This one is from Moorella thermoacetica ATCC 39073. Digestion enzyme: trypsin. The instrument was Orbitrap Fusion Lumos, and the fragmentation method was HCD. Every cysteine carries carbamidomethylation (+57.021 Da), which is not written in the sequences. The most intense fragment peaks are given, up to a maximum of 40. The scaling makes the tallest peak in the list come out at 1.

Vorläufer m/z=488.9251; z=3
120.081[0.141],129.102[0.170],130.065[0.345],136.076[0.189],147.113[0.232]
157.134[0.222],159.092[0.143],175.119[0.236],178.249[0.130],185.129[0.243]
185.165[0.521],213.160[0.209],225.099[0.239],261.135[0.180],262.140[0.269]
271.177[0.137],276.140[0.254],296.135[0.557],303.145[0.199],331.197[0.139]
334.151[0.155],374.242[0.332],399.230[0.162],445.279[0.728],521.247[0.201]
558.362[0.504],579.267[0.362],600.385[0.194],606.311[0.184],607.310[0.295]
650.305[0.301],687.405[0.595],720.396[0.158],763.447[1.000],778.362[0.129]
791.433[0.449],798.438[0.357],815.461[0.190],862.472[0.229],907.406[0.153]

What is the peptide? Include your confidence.
SHAPWAQEIAGGLK [near certain, 99%]

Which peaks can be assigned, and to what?
- 129.102: y1-H2O
- 147.113: y1
- 157.134: internal IA-CO
- 159.092: imm W
- 185.129: internal IA
- 225.099: b2
- 296.135: b3
- 374.242: y4
- 399.230: y8-H2O^2+
- 445.279: y5
- 558.362: y6
- 579.267: b5
- 650.305: b6
- 687.405: y7
- 778.362: b7
- 798.438: y8-NH3
- 815.461: y8
- 907.406: b8

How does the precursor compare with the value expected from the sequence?
We calculate m/z 488.9246, so the error is +0.9 ppm.

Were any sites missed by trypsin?
The peptide contains none.